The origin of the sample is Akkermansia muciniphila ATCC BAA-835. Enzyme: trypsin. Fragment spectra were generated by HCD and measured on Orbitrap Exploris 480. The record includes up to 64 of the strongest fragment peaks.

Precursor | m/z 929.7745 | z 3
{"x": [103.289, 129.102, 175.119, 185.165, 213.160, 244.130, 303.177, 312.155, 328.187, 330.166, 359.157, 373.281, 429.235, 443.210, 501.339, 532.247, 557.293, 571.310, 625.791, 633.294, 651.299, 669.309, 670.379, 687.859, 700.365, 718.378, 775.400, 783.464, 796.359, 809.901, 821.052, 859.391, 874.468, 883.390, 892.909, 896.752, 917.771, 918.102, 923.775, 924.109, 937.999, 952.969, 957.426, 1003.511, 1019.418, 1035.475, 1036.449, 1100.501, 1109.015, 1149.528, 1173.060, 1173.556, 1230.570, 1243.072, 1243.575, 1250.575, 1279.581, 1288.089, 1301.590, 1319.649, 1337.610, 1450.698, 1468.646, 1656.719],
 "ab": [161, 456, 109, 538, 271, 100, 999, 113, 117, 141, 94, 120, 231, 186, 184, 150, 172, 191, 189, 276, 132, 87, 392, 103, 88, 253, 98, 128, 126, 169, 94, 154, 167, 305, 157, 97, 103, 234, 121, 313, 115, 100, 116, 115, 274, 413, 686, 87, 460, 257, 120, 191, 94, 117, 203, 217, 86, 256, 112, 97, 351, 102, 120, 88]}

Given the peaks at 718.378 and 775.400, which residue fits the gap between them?
The separation is 57.022, consistent with glycine (G) at residue mass 57.021.

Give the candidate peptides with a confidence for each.
1) VLDDKFGVEKGMMSTIH[Oxidation]SYTNDQR - very strong

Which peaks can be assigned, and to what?
175.12 [y1], 185.17 [a2], 213.16 [b2], 244.13 [int DK], 303.18 [y2], 328.19 [b3], 359.16 [int DDK], 443.21 [b4], 532.25 [y4], 571.31 [b5], 625.79 [y10^2], 633.29 [y5], 669.31 [y11^2], 700.37 [b6-H2O], 718.38 [b6], 775.40 [b7], 796.36 [y6], 874.47 [b8], 883.39 [y7], 892.91 [y15^2], 896.75 [y23^3], 923.78 [prec-H2O^3], 924.11 [prec-H2O^3+i], 952.97 [b17^2], 957.43 [y16^2], 1003.51 [b9], 1019.42 [y8-NH3], 1035.48 [y18^2], 1036.45 [y8], 1100.50 [y19-NH3^2], 1109.02 [y19^2], 1149.53 [y9], 1173.06 [y20^2], 1173.56 [y20^2+i], 1230.57 [y21^2], 1243.07 [b22^2], 1243.58 [b22^2+i], 1250.58 [y10], 1288.09 [y22^2], 1337.61 [y11], 1450.70 [b13], 1468.65 [y12], 1656.72 [y14]